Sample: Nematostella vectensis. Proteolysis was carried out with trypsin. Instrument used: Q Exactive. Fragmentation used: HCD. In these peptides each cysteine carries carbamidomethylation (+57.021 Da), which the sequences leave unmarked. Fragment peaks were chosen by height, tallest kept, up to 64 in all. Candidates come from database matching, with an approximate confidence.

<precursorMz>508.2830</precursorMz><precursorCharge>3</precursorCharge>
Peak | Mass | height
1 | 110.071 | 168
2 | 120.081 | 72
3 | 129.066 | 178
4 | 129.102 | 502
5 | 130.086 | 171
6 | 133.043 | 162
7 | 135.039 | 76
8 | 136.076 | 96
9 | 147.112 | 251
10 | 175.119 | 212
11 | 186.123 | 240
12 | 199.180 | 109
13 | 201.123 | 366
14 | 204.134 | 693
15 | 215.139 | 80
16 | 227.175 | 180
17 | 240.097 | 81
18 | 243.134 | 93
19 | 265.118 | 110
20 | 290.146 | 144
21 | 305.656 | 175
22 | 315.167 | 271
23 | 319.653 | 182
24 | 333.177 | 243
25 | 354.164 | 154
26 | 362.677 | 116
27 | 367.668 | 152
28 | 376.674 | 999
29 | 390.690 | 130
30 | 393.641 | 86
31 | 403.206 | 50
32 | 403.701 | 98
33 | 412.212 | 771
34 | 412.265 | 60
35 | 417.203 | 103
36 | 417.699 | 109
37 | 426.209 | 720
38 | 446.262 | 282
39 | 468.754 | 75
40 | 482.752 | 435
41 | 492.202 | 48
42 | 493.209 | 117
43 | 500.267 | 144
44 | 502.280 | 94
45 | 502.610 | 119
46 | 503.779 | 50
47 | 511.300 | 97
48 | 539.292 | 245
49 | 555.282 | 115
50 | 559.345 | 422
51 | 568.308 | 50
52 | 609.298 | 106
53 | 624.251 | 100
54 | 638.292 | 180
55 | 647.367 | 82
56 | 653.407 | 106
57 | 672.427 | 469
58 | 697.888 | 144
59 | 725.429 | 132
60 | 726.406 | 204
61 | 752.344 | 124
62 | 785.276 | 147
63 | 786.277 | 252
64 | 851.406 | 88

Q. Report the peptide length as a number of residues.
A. It contains 14 residues.

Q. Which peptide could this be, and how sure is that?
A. AGTDRHNVLLLEGK (prob. 99%)

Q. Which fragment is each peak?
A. 110.07 is imm. H; 129.07 is b2; 129.10 is y1-H2O; 130.09 is y1-NH3; 147.11 is y1; 186.12 is y2-H2O; 199.18 is int(LL-CO); 204.13 is y2; 215.14 is int(LE-CO); 227.18 is int(LL); 243.13 is int(LE); 315.17 is y3-H2O; 319.65 is b6++; 333.18 is y3; 367.67 is b7-H2O++; 376.67 is b7++; 417.20 is b8-H2O++; 417.70 is b8-NH3++; 426.21 is b8++; 446.26 is y4; 482.75 is b9++; 502.28 is p-H2O+++; 502.61 is p-NH3+++; 539.29 is b10++; 559.35 is y5; 638.29 is b6; 647.37 is y11++; 672.43 is y6; 697.89 is y12++; 726.41 is y13++; 752.34 is b7; 851.41 is b8